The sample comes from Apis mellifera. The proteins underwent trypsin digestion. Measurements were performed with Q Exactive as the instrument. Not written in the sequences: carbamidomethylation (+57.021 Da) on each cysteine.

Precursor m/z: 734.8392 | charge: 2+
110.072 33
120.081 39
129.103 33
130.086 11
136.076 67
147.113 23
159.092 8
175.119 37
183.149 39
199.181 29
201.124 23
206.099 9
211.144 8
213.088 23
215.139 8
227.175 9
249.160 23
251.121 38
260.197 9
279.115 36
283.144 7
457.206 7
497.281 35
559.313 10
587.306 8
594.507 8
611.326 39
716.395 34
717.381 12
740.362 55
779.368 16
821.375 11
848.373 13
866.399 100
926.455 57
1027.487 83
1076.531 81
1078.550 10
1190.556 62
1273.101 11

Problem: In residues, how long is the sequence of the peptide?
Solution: Length: 12 residues.

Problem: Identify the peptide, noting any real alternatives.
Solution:
* MFYTWENPAGPR: 99%

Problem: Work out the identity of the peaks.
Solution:
ion	m/z
F immonium	120.08
Y immonium	136.08
W immonium	159.09
y1	175.12
a2	251.12
b2	279.12
y5	497.28
y6	611.33
y7	740.36
y8	926.46
y9	1027.49
y10	1190.56

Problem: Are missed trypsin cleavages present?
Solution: Count: 0.

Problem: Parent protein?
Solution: Vacuolar protein sorting-associated protein 13 isoform X1 (LOC726908, A0A7M7SQ32), residues 2596 to 2607.